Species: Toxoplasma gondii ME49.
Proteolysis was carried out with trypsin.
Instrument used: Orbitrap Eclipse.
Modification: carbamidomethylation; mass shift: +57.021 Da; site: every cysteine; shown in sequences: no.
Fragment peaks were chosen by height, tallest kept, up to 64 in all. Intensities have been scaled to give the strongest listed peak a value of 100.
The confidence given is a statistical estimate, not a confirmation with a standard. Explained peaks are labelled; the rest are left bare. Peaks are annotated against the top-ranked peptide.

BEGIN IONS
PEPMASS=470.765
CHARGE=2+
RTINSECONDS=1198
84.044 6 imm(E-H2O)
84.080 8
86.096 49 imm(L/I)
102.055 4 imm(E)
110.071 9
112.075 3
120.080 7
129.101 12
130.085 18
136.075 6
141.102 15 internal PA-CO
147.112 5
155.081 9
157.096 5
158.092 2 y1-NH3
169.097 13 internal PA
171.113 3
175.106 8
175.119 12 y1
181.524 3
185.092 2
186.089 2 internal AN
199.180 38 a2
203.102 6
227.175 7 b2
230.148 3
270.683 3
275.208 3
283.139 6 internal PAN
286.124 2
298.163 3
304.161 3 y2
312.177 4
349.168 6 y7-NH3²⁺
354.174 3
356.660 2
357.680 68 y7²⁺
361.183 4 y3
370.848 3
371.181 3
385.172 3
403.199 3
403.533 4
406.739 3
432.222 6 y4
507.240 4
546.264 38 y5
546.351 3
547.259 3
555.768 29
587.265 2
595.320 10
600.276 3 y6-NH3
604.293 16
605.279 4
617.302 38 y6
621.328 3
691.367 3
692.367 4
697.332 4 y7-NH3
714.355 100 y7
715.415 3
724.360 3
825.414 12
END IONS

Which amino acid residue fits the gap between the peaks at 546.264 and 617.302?
gap=71.038; residue=alanine (A); residue mass=71.037

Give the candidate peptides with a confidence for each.
LLPANAGER [near certain]

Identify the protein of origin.
Family UPF0172 protein (TGME49_249310, S8EVM5), residues 82 to 90.

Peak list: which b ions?
b2.

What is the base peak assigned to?
m/z 714.355 represents y7, namely the last 7 residues (PANAGER), charge 1+.

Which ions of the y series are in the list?
y1, y2, y3, y4, y5, y6 and y7.